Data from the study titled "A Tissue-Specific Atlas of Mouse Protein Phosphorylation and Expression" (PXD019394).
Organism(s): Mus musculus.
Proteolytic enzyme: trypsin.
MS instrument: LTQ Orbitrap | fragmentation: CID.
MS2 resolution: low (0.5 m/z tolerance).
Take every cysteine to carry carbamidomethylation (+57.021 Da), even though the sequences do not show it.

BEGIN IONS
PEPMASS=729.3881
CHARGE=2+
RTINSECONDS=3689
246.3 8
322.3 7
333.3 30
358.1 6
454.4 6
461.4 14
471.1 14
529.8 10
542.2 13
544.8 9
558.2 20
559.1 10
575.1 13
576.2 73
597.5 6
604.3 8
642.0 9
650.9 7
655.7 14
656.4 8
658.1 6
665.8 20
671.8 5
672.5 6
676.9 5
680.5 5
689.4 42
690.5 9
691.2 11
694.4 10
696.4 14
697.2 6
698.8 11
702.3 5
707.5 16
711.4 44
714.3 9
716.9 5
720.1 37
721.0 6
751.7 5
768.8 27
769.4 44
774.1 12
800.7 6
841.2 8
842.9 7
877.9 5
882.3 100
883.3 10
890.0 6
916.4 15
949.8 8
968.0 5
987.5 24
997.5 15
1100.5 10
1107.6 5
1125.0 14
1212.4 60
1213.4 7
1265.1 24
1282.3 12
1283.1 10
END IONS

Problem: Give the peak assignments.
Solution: {"246.3": "y2", "333.3": "y3", "358.1": "b3", "461.4": "y4", "471.1": "b4", "542.2": "b5", "558.2": "y5-H2O", "576.2": "y5", "642.0": "y12-H2O^2", "650.9": "y12^2", "689.4": "y6", "690.5": "y6 iso1", "720.1": "p-H2O^2", "769.4": "b7", "882.3": "b8", "883.3": "b8 iso1", "916.4": "y8", "987.5": "y9", "997.5": "b9", "1100.5": "y10", "1107.6": "b10-H2O", "1212.4": "b11", "1213.4": "b11 iso1"}

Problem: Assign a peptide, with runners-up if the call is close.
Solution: [+43.0058]-NSILAQVLDQSAR, fairly high

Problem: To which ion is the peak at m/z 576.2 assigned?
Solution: Ion: y5. m/z: 576.2. Corresponds to the last 5 residues (DQSAR), charge 1+.